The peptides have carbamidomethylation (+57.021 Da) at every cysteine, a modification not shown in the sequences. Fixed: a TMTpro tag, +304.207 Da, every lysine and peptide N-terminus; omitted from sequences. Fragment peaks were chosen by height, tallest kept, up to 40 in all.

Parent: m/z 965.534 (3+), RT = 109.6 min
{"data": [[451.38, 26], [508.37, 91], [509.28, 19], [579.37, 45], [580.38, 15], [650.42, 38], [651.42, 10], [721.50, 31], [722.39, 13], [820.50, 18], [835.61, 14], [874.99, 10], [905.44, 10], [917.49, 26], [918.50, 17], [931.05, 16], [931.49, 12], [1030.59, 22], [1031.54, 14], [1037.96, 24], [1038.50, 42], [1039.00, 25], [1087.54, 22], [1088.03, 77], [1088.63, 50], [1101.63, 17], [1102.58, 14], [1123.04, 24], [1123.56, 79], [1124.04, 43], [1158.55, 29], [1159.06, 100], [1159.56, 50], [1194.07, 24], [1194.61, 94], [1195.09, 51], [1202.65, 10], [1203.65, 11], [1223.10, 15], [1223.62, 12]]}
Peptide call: EEALAVLATSDDDLLDVVAAAGK
ID confidence: near certain
Mods: only the fixed ones
Elemental formula: C114[13C]14H214N26[15N]4O44
Theoretical neutral mass: 2893.5781 Da
Backbone bonds with an ion: 12 of 22
Protein's organism: Streptomyces formicae
Precursor neutral mass: 2893.580 Da
Residues the ladder does not order: E1-A5, S10-L15, D16-V17
Fragment matches: y1 = 451.38 | y2 = 508.37 | y2 13C = 509.28 | y3 = 579.37 | y3 13C = 580.38 | y4 = 650.42 | y4 13C = 651.42 | y5 = 721.50 | y5 13C = 722.39 | y6 = 820.50 | b6 = 917.49 | b6 13C = 918.50 | b15^2 = 931.05 | b7 = 1030.59 | b7 13C = 1031.54 | b17^2 = 1038.50 | y18^2 = 1039.00 | b18^2 = 1088.03 | b8 = 1101.63 | b8 13C = 1102.58 | b19^2 = 1123.56 | b20^2 = 1159.06 | b21^2 = 1194.61 | b9 = 1202.65

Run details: Sample from Streptomyces formicae. Sample details: material: whole-cell biomass; medium: SFM agar; time: 5 days growth. Proteins were proteolysed with trypsin. Instrument used: Orbitrap Eclipse. Fragmentation used: CID. Expect fragment mass errors of up to 0.5 m/z.